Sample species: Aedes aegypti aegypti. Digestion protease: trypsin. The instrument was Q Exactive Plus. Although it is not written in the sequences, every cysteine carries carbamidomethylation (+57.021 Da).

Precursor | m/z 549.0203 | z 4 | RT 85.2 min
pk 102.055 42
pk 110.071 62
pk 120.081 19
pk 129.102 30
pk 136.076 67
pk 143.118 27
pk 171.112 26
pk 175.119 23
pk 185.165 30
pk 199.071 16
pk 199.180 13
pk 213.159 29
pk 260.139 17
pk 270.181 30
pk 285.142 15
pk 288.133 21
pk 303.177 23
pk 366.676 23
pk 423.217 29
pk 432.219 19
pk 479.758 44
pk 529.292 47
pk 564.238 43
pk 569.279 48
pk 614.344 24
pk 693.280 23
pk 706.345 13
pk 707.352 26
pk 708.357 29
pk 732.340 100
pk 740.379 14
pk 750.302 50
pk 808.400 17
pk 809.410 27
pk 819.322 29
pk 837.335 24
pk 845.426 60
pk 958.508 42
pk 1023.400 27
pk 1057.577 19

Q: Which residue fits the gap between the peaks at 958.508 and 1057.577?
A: A difference of 99.069 is observed; it matches valine (V), residue mass 99.068.

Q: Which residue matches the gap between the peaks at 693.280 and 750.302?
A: The spacing comes out at 57.022. That corresponds to glycine (G), residue mass 57.021.

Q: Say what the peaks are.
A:
175.119  y1 +R
303.177  y2 +Q
432.219  y3 +E
569.279  y4 +H
285.142  y4^2
732.340  y5 +Y
366.676  y5^2
845.426  y6 +I
423.217  y6^2
958.508  y7 +L
479.758  y7^2
1057.577  y8 +V
529.292  y8^2
614.344  y10^2 +GI
564.238  b4
693.280  b5 +E
750.302  b6 +G
837.335  b7 +S
1023.400  b9 +EG
819.322  b7-H2O
143.118  GI-CO internal
171.112  GI internal
185.165  IV-CO internal
213.159  IV internal
270.181  GIV internal
102.055  imm E
110.071  imm H
136.076  imm Y

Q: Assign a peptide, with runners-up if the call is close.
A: YREDEGSEGIVLIYHEQR
Match probability: 0.99

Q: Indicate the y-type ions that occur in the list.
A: y1, y2, y3, y4, y5, y6, y7, y8 and y10.

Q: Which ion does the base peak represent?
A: m/z 732.340 is identified as y5, representing the last 5 residues (YHEQR), charge 1+.

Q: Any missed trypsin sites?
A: 1 missed: after R2.